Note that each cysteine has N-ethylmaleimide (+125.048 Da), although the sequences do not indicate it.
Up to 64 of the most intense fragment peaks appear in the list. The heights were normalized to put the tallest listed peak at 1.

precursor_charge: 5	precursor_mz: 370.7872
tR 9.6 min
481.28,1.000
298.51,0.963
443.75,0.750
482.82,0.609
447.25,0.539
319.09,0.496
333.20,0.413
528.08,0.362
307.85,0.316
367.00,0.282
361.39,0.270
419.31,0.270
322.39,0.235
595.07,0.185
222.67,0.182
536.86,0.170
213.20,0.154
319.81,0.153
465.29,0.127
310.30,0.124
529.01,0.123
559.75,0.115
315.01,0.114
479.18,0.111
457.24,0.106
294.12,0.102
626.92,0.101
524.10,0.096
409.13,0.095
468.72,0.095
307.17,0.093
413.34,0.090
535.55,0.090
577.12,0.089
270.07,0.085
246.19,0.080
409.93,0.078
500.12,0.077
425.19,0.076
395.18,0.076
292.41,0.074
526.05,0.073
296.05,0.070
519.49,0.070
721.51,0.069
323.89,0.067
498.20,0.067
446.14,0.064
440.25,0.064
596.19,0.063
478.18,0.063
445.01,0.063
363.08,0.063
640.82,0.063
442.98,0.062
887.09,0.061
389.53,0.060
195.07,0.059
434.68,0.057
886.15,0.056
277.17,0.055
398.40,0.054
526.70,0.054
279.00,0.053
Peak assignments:
  246.19 y2 +VK
  409.13 y3 +Y
  524.10 y4 +D
  595.07 y5 +A
  395.18 y7^2 +GH
  443.75 y8^2 +P
  479.18 y9^2 +A
  319.81 y9^3
  536.86 y10^2 +D
  465.29 y13^3 +AHI
  294.12 b2 +RH
  457.24 b3 +Y
  528.08 b4 +A
  333.20 b5^2 +H
  447.25 b7^2 +ID
  482.82 b8^2 +A
  322.39 b8^3
  559.75 b10^2 +PG
  419.31 b11^3 +H
  481.28 b13^3 +AD
  535.55 b14^3 +Y
  577.12 y5-18
  529.01 b4+i
  596.19 y5+i
First choice: RHYAHIDAPGHADYVK
Assignment confidence: 99%
Theoretical neutral mass: 1848.9020 Da
Matched intensity: 54%
Bond coverage: 13 of 15
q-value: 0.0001
Order not fixed by the main ion series: R1-H2, V15-K16

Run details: Cleaved with trypsin. Fragmentation by HCD; spectra measured on Orbitrap Fusion Lumos. The fragment scans are low resolution (about ±0.5 m/z).